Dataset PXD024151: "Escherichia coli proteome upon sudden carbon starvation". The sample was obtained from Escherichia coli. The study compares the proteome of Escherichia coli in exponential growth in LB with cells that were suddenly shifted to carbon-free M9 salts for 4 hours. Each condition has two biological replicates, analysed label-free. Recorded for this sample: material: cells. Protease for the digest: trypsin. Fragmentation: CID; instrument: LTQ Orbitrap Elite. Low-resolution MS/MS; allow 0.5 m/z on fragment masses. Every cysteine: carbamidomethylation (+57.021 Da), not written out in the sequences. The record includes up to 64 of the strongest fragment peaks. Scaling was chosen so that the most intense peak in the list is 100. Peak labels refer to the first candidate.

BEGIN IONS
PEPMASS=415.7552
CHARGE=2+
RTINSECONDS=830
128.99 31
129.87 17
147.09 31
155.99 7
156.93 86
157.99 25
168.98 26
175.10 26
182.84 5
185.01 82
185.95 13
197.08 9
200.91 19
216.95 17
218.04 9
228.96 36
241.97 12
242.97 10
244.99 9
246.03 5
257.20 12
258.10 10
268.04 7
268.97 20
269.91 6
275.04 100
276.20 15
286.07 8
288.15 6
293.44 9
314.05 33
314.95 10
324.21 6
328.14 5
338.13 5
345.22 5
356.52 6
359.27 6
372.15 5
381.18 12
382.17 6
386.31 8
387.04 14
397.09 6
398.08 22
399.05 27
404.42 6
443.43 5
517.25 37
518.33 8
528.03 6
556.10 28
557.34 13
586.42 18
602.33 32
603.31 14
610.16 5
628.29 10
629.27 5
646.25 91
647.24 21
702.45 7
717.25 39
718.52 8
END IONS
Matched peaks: {"147.09": "y1 +K", "275.04": "y2 +K", "517.25": "y4 +LE", "646.25": "y5 +E", "717.25": "y6 +A", "359.27": "y6^2", "185.01": "b2 +LA", "314.05": "b3 +E", "556.10": "b5 +LE", "128.99": "y1-H2O", "628.29": "y5-H2O", "156.93": "a2", "286.07": "a3", "518.33": "y4 13C", "647.24": "y5 13C"}
Best hit: LAELEKK
How sure: 99%
Molecular formula: C37H67N9O12
Matched intensity: 51%
Bonds covered: 5 of 6
Measured neutral mass: 829.496 Da
Residues whose order the peaks leave open: L4-E5